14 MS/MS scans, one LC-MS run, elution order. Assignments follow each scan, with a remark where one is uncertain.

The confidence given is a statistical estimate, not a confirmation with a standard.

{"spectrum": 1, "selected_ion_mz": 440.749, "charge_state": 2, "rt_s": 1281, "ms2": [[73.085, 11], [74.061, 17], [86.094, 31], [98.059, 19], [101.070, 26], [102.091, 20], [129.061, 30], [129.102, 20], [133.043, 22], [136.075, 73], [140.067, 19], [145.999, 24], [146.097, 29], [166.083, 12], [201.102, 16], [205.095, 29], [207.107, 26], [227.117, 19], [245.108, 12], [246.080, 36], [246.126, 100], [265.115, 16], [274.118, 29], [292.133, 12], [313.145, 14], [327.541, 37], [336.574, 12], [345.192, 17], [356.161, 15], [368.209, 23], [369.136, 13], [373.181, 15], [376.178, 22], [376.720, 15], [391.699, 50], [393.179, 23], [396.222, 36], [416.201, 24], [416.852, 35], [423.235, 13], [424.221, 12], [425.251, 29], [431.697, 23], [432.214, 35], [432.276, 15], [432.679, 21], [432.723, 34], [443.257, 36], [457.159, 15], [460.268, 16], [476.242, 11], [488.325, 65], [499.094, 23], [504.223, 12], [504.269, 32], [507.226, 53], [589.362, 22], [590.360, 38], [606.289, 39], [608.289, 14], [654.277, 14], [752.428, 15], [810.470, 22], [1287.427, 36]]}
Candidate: no confident match

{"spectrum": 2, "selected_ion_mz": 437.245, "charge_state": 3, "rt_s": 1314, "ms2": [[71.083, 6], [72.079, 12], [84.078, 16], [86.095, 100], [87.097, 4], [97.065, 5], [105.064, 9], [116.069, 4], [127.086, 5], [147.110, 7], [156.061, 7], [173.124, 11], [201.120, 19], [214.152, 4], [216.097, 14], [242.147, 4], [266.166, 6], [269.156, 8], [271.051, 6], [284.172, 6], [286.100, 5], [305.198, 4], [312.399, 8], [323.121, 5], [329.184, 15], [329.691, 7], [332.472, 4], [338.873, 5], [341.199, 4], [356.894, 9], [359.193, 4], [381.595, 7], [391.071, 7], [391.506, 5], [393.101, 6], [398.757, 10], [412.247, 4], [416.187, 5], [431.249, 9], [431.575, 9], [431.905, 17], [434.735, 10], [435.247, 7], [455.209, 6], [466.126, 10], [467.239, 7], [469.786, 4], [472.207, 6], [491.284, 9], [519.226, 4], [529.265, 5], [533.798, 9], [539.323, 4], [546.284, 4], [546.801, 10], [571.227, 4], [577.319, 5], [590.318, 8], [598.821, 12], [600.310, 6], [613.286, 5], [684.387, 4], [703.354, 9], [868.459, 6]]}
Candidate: ISQLPK(+43.01)ASGTHK
Probability correct: 85%
Modifications: carbamylation on K6
Marked peaks:
86.095,L/I immonium
87.097,L/I immonium+i
201.120,b2
216.097,int SQ
284.172,y2
329.184,b3
431.249,prec-H2O(3+)
431.575,prec-NH3(3+)
434.735,y8(2+)
491.284,y9(2+)
529.265,y5
539.323,b5
546.801,y10-NH3(2+)
590.318,y11-NH3(2+)
598.821,y11(2+)
600.310,y6
868.459,y8

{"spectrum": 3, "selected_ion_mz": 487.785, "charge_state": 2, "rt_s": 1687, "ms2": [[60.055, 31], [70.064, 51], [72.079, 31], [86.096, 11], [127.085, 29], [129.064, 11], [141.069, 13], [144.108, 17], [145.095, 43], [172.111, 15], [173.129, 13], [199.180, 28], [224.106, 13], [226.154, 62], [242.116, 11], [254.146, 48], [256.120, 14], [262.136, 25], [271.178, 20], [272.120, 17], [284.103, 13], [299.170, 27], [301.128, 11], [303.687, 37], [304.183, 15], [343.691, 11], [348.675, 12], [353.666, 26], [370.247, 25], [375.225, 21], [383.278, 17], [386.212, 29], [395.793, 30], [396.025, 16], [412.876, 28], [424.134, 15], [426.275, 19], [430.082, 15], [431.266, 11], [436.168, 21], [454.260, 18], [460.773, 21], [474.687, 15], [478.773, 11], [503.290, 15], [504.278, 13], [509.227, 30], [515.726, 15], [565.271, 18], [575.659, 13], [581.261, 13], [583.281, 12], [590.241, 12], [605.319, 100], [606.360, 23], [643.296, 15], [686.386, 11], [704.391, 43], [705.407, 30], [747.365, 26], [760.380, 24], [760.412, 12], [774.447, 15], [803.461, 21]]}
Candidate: K(+43.01)VVTELSR
Probability correct: 90%
Modifications: carbamylation on K1
Marked peaks:
72.079,V immonium
86.096,L/I immonium
254.146,b2-NH3
271.178,b2
343.691,y6-H2O(2+)
370.247,b3
454.260,b4-NH3
478.773,prec-H2O(2+)
504.278,y4
605.319,y5
686.386,y6-H2O
704.391,y6
803.461,y7

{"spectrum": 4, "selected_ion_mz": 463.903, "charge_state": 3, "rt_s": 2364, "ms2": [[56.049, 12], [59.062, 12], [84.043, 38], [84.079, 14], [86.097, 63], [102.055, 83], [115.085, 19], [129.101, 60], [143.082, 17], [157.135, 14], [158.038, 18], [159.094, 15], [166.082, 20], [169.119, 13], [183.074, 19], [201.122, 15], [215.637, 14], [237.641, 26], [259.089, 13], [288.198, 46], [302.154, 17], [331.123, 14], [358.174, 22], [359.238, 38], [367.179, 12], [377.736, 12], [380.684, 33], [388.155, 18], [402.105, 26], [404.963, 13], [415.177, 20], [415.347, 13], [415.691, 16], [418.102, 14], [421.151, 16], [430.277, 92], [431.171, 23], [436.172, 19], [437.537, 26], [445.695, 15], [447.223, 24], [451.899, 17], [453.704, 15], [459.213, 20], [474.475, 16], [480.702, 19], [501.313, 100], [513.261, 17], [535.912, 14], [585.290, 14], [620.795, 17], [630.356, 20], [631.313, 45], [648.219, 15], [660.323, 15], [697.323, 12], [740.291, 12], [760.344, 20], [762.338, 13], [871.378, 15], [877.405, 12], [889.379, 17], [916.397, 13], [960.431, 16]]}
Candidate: unassigned

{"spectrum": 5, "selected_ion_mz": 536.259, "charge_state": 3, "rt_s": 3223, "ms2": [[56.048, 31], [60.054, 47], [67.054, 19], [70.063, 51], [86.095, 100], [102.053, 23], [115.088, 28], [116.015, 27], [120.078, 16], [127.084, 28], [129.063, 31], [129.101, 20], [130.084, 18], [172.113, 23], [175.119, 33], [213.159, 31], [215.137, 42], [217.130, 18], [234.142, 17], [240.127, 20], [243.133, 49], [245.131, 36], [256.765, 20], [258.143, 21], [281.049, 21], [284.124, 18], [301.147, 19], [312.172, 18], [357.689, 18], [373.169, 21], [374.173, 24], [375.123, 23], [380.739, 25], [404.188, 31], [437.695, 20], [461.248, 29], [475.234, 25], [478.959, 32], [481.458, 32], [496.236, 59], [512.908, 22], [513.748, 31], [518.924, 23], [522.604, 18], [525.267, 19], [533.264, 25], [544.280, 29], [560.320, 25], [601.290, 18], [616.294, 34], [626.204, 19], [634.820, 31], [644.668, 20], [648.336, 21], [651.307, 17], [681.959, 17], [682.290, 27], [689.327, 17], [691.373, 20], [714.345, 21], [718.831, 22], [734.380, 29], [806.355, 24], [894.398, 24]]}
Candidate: LEMLEPC(+57.02)SSVK(+43.01)DR
Probability correct: 90%
Modifications: carbamidomethylation on C7 and carbamylation on K11
Marked peaks:
70.063,P immonium
86.095,L/I immonium
175.119,y1
215.137,a2
243.133,b2
374.173,b3
461.248,y3
496.236,y8(2+)
560.320,y4
616.294,b5
734.380,y6
894.398,y7

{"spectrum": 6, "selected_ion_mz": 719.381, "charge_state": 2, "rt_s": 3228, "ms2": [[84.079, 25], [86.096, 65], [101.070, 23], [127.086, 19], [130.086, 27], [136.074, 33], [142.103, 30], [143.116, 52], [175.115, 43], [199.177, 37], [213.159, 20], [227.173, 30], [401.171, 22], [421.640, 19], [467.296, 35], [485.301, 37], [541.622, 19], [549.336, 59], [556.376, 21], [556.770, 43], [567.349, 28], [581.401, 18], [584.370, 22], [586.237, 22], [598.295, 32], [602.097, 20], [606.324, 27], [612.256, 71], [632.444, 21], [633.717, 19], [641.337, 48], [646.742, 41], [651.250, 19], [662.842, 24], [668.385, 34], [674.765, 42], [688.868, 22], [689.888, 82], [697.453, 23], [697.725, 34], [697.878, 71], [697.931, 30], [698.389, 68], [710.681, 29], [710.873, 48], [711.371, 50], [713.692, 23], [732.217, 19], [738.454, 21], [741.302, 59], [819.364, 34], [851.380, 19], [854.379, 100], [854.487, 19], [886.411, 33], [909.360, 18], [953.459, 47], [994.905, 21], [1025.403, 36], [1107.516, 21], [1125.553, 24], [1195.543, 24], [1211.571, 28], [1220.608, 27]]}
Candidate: ILSK(+43.01)VIEYC(+57.02)NR
Probability correct: 90%
Modifications: carbamylation on K4 and carbamidomethylation on C9
Marked peaks:
86.096,L/I immonium
136.074,Y immonium
175.115,y1
199.177,a2
227.173,b2
467.296,b4-H2O
485.301,b4
556.376,a5
567.349,b5-NH3
584.370,b5
612.256,y4
662.842,y10(2+)
697.453,b6
710.873,prec-NH3(2+)
711.371,prec-NH3(2+)+i
741.302,y5
854.379,y6
953.459,y7
1107.516,y8-NH3
1211.571,y9

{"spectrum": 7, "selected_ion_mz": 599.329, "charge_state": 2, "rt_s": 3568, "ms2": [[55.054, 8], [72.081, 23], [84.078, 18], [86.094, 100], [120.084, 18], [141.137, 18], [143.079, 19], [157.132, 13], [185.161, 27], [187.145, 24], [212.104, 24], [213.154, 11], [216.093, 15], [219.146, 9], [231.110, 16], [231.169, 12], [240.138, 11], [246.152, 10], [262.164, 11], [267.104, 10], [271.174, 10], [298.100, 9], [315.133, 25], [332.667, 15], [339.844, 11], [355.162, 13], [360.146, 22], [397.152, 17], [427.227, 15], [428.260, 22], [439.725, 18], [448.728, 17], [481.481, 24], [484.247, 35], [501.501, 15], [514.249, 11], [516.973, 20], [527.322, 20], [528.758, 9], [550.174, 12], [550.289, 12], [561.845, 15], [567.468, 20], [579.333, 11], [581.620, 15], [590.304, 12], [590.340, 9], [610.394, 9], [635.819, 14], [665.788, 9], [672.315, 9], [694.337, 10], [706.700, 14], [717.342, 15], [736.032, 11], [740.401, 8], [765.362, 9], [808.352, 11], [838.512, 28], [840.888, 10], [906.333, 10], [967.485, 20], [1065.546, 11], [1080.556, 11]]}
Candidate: K(+43.01)PPGGESSIALV
Probability correct: 30%
Marked peaks:
72.081,V immonium
212.104,int PGG
231.169,y2
439.725,b9-H2O(2+)
448.728,b9(2+)
484.247,b10(2+)
967.485,b10

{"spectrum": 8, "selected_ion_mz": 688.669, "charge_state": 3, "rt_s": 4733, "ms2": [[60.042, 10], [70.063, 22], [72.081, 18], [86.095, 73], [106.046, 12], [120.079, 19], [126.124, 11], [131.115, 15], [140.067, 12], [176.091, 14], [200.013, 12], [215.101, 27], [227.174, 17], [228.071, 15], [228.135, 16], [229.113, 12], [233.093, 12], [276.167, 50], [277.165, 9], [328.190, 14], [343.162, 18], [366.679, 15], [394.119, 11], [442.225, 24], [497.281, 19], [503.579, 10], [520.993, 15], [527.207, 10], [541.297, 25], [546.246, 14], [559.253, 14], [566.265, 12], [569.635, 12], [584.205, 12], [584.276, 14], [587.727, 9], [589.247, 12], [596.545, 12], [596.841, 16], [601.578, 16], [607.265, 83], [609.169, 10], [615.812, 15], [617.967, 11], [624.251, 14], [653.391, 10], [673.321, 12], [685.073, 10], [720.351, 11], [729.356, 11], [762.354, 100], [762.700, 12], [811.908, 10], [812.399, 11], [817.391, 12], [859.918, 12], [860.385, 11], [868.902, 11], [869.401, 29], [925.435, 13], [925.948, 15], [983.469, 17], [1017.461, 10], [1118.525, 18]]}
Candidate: VDLNVPLDDNLNITDDTR with a sodium ion in place of a proton (+21.982 Da) (unlocalised)
Probability correct: 40%
Marked peaks:
70.063,P immonium
72.081,V immonium
86.095,L/I immonium
215.101,b2
228.135,int LN
276.167,y2
328.190,b3
343.162,int DLN
442.225,b4
541.297,b5
589.247,y5-H2O
607.265,y5
720.351,y6
762.354,y13(2+)
859.918,y15-H2O(2+)
860.385,y15-NH3(2+)
868.902,y15(2+)
925.435,y16(2+)

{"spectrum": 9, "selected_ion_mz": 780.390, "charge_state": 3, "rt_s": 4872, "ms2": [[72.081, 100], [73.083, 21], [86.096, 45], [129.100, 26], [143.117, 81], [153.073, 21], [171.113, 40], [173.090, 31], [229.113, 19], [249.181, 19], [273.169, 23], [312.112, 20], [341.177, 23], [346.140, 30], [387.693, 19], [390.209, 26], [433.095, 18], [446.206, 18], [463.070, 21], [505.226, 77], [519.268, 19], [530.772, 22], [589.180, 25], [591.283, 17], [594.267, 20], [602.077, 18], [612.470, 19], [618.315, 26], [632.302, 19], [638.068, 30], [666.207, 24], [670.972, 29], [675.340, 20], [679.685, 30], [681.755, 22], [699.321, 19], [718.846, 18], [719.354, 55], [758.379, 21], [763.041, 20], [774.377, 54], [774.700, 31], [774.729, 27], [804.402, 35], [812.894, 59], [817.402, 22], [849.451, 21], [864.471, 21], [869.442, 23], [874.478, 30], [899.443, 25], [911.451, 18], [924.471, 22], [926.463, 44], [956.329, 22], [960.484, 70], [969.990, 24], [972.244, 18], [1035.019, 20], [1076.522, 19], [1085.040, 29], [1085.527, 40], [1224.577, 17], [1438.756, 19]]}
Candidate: no peptide assigned

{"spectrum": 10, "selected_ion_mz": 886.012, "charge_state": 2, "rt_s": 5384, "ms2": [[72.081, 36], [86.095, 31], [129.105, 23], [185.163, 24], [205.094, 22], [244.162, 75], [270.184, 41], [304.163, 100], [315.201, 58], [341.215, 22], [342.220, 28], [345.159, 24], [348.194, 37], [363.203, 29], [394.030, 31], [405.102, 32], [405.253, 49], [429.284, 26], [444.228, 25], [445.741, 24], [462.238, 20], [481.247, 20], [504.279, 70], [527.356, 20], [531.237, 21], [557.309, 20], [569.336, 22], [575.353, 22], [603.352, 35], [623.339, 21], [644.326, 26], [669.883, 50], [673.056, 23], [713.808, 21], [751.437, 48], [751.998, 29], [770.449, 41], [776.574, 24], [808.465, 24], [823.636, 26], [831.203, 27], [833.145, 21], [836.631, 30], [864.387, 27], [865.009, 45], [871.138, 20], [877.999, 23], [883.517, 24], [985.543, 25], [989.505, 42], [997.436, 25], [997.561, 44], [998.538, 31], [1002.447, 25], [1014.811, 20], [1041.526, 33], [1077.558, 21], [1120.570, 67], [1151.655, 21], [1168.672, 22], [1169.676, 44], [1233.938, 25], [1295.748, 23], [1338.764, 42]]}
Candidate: GVLYAVK(+43.01)NINEVLAPK
Probability correct: 90%
Modifications: carbamylation on K7
Marked peaks:
72.081,V immonium
86.095,L/I immonium
244.162,y2
270.184,b3
315.201,y3
504.279,b5
527.356,y5
575.353,a6
603.352,b6
669.883,y12(2+)
751.437,y13(2+)
770.449,y7
883.517,y8
997.561,y9
1151.655,y10-NH3
1168.672,y10
1338.764,y12

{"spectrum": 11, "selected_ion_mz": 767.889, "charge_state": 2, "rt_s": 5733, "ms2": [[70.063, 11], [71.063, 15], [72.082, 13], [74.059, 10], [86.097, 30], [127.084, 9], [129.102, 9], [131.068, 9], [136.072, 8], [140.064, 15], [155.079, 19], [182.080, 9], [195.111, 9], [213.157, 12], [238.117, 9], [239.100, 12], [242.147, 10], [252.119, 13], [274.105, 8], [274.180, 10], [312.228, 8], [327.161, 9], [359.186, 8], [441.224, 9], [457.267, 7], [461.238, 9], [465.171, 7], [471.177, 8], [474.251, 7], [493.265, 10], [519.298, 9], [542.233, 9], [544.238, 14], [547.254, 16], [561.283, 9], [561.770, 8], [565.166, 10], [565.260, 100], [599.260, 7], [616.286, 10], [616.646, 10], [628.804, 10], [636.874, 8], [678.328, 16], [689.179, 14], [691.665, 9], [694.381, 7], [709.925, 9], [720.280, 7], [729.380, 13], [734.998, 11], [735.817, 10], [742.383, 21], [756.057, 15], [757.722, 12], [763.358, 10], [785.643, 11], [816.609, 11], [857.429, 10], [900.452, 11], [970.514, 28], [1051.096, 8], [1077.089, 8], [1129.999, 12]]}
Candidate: VAQWMLQIPGATGY
Probability correct: 90%
Modifications: none
Marked peaks:
70.063,P immonium
72.082,V immonium
74.059,T immonium
86.097,L/I immonium
136.072,Y immonium
182.080,y1
239.100,y2
547.254,y6-H2O
565.260,y6
599.260,b5-NH3
616.286,b5
729.380,b6
857.429,b7
970.514,b8

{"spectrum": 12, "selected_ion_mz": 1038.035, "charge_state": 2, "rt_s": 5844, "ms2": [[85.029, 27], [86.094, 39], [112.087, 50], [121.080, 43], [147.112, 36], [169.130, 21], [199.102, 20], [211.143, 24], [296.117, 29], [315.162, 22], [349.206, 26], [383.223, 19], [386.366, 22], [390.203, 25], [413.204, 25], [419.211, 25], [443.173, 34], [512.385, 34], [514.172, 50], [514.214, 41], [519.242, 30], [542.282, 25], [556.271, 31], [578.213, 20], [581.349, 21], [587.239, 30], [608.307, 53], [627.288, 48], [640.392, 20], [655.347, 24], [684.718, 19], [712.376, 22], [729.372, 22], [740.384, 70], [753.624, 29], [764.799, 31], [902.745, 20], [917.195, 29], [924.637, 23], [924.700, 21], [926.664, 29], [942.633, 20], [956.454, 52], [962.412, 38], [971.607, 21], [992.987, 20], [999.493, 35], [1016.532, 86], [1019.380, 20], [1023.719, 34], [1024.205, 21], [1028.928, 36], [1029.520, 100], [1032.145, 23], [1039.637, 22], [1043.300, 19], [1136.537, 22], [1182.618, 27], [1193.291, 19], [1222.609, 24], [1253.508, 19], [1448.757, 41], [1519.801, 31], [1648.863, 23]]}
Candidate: LPTDEALLSQIK(+43.01)DGFAEGK
Probability correct: 30%
Marked peaks:
86.094,L/I immonium
147.112,y1
211.143,b2
315.162,y3-H2O
443.173,int PTDE
514.214,int PTDEA
556.271,b5
608.307,y6
627.288,b6
740.384,b7
956.454,b18-NH3(2+)
1029.520,prec-NH3(2+)
1222.609,y11
1448.757,y13
1519.801,y14
1648.863,y15

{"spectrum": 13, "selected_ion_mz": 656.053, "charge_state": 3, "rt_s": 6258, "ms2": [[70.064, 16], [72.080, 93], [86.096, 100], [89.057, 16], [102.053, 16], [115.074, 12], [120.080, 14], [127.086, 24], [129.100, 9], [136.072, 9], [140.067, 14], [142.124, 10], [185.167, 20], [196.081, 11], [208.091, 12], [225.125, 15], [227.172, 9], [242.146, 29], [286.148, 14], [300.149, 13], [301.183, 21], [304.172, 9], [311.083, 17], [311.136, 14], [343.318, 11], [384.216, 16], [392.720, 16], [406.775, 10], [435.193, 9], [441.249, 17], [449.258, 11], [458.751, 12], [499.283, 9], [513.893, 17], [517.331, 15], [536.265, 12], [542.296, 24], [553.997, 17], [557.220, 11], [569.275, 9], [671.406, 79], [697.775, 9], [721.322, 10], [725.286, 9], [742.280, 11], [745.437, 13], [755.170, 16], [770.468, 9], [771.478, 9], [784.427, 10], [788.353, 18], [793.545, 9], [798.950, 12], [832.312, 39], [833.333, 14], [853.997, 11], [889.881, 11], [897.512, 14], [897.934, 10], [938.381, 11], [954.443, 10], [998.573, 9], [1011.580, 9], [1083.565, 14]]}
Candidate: LQTGVNK(+43.01)LADLVGVTLGPK
Probability correct: 85%
Modifications: carbamylation on K7
Marked peaks:
70.064,P immonium
72.080,V immonium
86.096,L/I immonium
129.100,y1-H2O
225.125,b2-NH3
242.146,b2
286.148,int NK(+43.01)
301.183,y3
392.720,b7(2+)
449.258,b8(2+)
499.283,b5
542.296,b10(2+)
671.406,y7
770.468,y8
784.427,b7
853.997,y17-H2O(2+)
897.512,b8
998.573,y10
1083.565,b10

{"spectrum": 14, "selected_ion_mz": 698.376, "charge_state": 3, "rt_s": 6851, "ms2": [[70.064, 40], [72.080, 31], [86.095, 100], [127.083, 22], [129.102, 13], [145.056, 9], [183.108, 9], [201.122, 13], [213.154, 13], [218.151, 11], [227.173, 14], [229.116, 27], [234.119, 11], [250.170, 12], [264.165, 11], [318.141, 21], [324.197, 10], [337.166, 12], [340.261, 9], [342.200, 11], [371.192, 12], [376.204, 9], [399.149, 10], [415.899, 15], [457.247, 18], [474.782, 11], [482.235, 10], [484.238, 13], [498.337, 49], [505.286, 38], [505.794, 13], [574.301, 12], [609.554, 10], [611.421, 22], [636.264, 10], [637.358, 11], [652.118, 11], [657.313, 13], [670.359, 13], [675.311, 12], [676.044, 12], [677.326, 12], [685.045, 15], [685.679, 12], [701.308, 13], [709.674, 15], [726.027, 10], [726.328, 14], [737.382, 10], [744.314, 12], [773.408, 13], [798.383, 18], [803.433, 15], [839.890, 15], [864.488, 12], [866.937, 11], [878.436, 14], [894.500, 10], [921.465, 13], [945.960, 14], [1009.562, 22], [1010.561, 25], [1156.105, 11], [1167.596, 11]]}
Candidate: DLLNFYK(+43.01)FPGDEIPIIR
Probability correct: 35%
Marked peaks:
70.064,P immonium
86.095,L/I immonium
201.122,a2
229.116,b2
342.200,b3
399.149,int PGDE
482.235,int FYK(+43.01)
498.337,y4
505.286,y9(2+)
611.421,y5
677.326,b11(2+)
737.382,y12-NH3(2+)
798.383,b13(2+)
894.500,y8-H2O
1009.562,y9
1010.561,y9+i

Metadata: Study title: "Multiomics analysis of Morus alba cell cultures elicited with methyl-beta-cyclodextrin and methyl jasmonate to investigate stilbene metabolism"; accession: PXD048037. Derived from Morus alba. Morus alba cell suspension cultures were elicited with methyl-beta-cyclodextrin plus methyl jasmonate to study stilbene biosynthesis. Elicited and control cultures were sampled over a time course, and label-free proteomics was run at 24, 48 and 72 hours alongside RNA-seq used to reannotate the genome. Sample details: material: suspension culture cells; extract: total protein, phenol extraction, tryptic digest. Protein digestion was performed with trypsin. The fragmentation method was CID, and the measurements were made on 6550 iFunnel Q-TOF LC/MS.